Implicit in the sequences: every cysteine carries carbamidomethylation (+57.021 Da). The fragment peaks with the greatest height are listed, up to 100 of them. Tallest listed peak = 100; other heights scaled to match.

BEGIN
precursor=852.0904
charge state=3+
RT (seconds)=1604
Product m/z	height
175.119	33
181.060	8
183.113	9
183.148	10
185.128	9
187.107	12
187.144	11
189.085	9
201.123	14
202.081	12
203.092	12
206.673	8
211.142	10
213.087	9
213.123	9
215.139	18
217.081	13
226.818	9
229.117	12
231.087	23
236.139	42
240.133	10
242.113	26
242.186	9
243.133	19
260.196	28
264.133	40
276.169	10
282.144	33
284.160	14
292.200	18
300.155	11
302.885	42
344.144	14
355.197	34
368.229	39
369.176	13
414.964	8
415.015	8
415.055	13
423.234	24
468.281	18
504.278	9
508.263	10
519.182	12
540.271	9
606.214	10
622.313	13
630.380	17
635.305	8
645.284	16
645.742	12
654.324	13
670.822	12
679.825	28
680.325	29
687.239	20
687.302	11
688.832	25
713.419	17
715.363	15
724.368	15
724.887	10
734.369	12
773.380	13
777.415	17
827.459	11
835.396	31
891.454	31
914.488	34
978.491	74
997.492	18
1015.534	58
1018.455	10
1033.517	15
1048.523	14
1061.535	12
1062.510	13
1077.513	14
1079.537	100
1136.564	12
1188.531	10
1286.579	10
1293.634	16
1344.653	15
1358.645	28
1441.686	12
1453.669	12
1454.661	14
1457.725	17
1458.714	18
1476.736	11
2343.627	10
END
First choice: (ac)-EKSEFKLELDDVTSNM(ox)EQIIK 45%; EK(ac)SEFKLELDDVTSNM(ox)EQIIK 40%
Neutral mass: 2553.249 Da
Explained peaks (best match):
mz,ion
1079.54,y9
978.49,y8
1015.53,y9-CH4SO
914.49,y8-CH4SO
282.14,b2-H2O
891.45,y7
680.33,b11-H2O++ iso1
260.20,y2
1358.65,b11-H2O
679.83,b11-H2O++
688.83,b11++
713.42,y6-CH4SO
777.42,y6
630.38,y5
1293.63,y11
645.28,b5-H2O
1033.52,b8
1344.65,y12-CH4SO
344.14,LDD internal
622.31,b10-H2O++
369.18,b3-H2O
773.38,b6-H2O
1062.51,y9-NH3
1061.54,y9-H2O
519.18,NM(ox)EQ internal
300.16,b2
187.14,y3++
827.46,y7-CH4SO
1018.46,b17-H2O++
242.19,y2-H2O
540.27,y9++

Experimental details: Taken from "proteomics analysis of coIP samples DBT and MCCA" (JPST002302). This one is from Mus musculus. Recorded for this sample: treatment: anti-MCCA antibody pull-down. Proteolytic enzyme: trypsin. How were the spectra acquired? On Q Exactive, using HCD.